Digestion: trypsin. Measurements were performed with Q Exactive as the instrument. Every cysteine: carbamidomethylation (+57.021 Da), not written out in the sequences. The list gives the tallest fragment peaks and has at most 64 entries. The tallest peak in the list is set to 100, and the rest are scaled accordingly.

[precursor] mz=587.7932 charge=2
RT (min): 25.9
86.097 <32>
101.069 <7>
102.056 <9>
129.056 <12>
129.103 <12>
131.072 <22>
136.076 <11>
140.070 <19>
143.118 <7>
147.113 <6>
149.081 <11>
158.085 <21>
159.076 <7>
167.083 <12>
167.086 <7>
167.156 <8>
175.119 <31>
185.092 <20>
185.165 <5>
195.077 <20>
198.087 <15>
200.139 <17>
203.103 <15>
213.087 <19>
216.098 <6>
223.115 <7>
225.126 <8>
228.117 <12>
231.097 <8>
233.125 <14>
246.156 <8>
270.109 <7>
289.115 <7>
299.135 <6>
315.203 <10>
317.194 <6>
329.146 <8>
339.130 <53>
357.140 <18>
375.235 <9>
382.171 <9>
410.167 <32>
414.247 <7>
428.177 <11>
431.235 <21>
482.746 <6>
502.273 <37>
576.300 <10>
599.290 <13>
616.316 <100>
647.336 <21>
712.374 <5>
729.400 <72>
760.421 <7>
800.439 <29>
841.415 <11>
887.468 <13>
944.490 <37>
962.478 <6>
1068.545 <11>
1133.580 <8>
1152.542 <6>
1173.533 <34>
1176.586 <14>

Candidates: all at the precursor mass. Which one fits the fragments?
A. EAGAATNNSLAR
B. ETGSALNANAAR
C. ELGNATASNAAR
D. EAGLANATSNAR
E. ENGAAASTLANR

B, sequence ETGSALNANAAR. Ion matches (b and y): 3 for A, 11 for B, 4 for C, 2 for D and 1 for E.

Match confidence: 0.99
Labelled peaks: 86.097: imm L/I; 102.056: a1+; 159.076: int TG; 175.119: y1+; 198.087: int GSA-H2O; 203.103: a2+; 213.087: b2-H2O+; 216.098: int GSA; 231.097: b2+; 246.156: y2+; 270.109: b3-H2O+; 317.194: y3+; 357.140: b4-H2O+; 428.177: b5-H2O+; 431.235: y4+; 502.273: y5+; 599.290: y6-NH3+; 616.316: y6+; 712.374: y7-NH3+; 729.400: y7+; 800.439: y8+; 887.468: y9+; 944.490: y10+